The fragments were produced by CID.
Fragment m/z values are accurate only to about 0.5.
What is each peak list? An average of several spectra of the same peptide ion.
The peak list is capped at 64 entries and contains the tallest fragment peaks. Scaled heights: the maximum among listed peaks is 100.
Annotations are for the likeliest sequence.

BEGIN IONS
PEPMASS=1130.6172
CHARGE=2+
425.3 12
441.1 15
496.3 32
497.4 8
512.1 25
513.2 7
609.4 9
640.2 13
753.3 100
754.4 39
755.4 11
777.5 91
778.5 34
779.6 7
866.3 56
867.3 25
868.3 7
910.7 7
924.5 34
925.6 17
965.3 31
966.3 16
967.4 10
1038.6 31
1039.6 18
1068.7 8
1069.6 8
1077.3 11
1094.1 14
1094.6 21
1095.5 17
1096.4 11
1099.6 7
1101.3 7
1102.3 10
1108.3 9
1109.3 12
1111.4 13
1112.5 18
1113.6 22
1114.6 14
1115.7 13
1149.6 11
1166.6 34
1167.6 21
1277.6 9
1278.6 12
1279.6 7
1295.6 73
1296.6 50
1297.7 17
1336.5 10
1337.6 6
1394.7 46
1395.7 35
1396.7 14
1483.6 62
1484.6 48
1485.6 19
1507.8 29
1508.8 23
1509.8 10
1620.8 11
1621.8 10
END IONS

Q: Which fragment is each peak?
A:
| m/z | ion |
|---|---|
| 425.3 | y3 +IHR |
| 496.3 | y4 +A |
| 609.4 | y5 +I |
| 777.5 | y7 +PA |
| 924.5 | y8 +F |
| 1038.6 | y9 +N |
| 1166.6 | y10 +Q |
| 1295.6 | y11 +E |
| 1394.7 | y12 +V |
| 1507.8 | y13 +L |
| 1620.8 | y14 +L |
| 910.7 | y16^2 +AQ |
| 441.1 | b4 |
| 512.1 | b5 +A |
| 640.2 | b6 +Q |
| 753.3 | b7 +L |
| 866.3 | b8 +L |
| 965.3 | b9 +V |
| 1094.6 | b10 +E |
| 1336.5 | b12 +QN |
| 1483.6 | b13 +F |
| 1149.6 | y10-NH3 |
| 1277.6 | y11-H2O |
| 1278.6 | y11-NH3 |
| 497.4 | y4 M+1 |
| 513.2 | b5 M+1 |
| 754.4 | b7 M+1 |
| 778.5 | y7 M+1 |
| 867.3 | b8 M+1 |
| 925.6 | y8 M+1 |
| 966.3 | b9 M+1 |
| 1039.6 | y9 M+1 |
| 1095.5 | b10 M+1 |
| 1167.6 | y10 M+1 |
| 1279.6 | y11-NH3 M+1 |
| 1296.6 | y11 M+1 |
| 1337.6 | b12 M+1 |
| 1395.7 | y12 M+1 |
| 1484.6 | b13 M+1 |
| 1508.8 | y13 M+1 |
| 1621.8 | y14 M+1 |

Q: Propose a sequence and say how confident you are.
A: C[Pyro-carbamidomethyl]IALAQLLVEQNFPAIAIHR
Certainty: 0.99

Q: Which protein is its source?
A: Spliceosome RNA helicase Ddx39b (Ddx39b, Q63413), residues 300 to 319.

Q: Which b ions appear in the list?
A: b4, b5, b6, b7, b8, b9, b10, b12 and b13.